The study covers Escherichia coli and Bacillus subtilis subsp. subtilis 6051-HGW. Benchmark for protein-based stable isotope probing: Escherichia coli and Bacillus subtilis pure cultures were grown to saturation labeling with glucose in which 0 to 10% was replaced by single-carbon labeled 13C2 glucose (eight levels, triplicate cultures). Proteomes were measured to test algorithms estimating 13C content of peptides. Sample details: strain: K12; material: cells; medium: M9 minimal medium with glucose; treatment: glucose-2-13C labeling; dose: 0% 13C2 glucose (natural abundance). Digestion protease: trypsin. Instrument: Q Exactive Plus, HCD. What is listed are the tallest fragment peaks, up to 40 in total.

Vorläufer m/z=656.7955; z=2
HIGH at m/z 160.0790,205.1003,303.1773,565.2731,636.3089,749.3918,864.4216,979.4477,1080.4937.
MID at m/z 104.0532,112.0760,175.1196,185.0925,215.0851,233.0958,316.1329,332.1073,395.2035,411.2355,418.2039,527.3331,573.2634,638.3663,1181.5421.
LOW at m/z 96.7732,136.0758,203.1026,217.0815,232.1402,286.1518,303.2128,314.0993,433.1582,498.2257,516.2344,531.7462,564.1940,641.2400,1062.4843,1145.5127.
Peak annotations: 104.0532: imm(M), 175.1196: y1, 185.0925: int. TT-H2O, 203.1026: int. TT, 205.1003: a2, 215.0851: b2-H2O, 217.0815: int. TD, 233.0958: b2, 286.1518: y2-NH3, 303.1773: y2, 314.0993: int. TDD-H2O, 316.1329: b3-H2O, 332.1073: int. TDD, 418.2039: y3, 433.1582: int. TTDD, 531.7462: y9-H2O²⁺, 564.1940: b5, 565.2731: y4, 636.3089: y5, 749.3918: y6, 864.4216: y7, 979.4477: y8, 1062.4843: y9-H2O, 1080.4937: y9, 1181.5421: y10
Proposed peptide: MTTDDLAFDQR
Match probability: 99%
Modifications: none | Elemental formula: C54H85N15O21S | Monoisotopic mass: 1311.5765 Da | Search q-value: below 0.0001